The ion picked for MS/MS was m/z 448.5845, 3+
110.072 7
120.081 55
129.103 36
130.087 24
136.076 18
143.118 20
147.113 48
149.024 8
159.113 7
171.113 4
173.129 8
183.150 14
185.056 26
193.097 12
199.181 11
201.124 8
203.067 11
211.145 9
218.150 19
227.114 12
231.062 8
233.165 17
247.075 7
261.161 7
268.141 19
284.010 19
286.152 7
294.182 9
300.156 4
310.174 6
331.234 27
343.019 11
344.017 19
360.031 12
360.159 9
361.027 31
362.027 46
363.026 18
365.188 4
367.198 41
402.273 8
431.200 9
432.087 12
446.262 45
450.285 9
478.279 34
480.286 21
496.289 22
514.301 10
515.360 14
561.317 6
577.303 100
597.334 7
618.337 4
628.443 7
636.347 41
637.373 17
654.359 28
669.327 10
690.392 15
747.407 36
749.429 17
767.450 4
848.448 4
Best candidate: [+42.0106]-SRPLTGLMDLAK - 99%
Modified residues: acetylation on the N-terminus; Formula: C58H102N16O18S; Monoisotopic mass: 1342.7279 Da; Error: +2.8 ppm; Intensity explained: 53%; Bond coverage: 9 of 11; Protein match: Tubulinyl-Tyr carboxypeptidase 1 (VASH1, Q7L8A9); Protein's organism: Homo sapiens
Fragment matches: {"147.113": "y1 +K", "218.150": "y2 +A", "331.234": "y3 +L", "446.262": "y4 +D", "577.303": "y5 +M", "690.392": "y6 +L", "747.407": "y7 +G", "286.152": "b2 +[+42.0106]-SR", "496.289": "b4 +PL", "597.334": "b5 +T", "654.359": "b6 +G", "767.450": "b7 +L", "129.103": "y1-18", "130.087": "y1-17", "201.124": "y2-17", "268.141": "b2-18", "478.279": "b4-18", "636.347": "b6-18", "749.429": "b7-18", "143.118": "int. GL-28", "171.113": "int. GL", "183.150": "int. PL-28", "211.145": "int. PL", "247.075": "int. MD", "300.156": "int. DLA", "360.159": "int. LMD", "431.200": "int. MDLA"}

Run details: Material from Homo sapiens was analysed. Digestion was done with trypsin. Method used for fragmentation: HCD.